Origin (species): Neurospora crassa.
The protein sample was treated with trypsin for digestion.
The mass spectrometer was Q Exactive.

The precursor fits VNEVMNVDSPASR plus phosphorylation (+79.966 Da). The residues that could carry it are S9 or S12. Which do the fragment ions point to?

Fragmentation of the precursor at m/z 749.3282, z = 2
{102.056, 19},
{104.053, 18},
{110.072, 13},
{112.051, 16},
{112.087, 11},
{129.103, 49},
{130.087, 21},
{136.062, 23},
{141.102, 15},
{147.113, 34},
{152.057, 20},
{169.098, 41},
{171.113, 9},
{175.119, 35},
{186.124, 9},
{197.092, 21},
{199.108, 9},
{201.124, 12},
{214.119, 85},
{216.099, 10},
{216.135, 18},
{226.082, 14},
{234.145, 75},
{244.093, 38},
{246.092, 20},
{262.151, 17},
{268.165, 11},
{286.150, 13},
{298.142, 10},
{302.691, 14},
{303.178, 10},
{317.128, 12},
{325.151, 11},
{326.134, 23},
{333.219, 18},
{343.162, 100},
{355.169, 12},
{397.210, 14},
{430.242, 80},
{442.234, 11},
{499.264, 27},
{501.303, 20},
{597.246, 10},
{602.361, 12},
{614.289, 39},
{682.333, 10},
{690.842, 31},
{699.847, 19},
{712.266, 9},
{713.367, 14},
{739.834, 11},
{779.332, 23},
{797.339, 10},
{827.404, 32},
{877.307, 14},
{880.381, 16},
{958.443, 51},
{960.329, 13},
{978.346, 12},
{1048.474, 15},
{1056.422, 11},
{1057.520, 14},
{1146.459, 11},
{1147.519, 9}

y2 at 262.151 and y4 at 430.242 can be matched with the modification on S9, but not with it on S12. Site = S9; peptide = VNEVMNVDS[Phospho]PASR.

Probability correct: 0.90
Ion assignments: 175.119 y1, 262.151 y2, 430.242 y4, 597.246 y5, 712.266 y6, 1056.422 y9, 214.119 b2, 343.162 b3, 442.234 b4, 499.264 y5-H3PO4, 614.289 y6-H3PO4, 713.367 y7-H3PO4, 827.404 y8-H3PO4, 958.443 y9-H3PO4, 1057.520 y10-H3PO4, 197.092 b2-NH3, 325.151 b3-H2O, 326.134 b3-NH3, 186.124 a2, 141.102 internal PA-CO, 169.098 internal PA, 216.099 internal NE-CO, 226.082 internal NE-H2O, 244.093 internal NE, 246.092 internal MN, 102.056 immonium E, 104.053 immonium M, 112.087 immonium R-NH3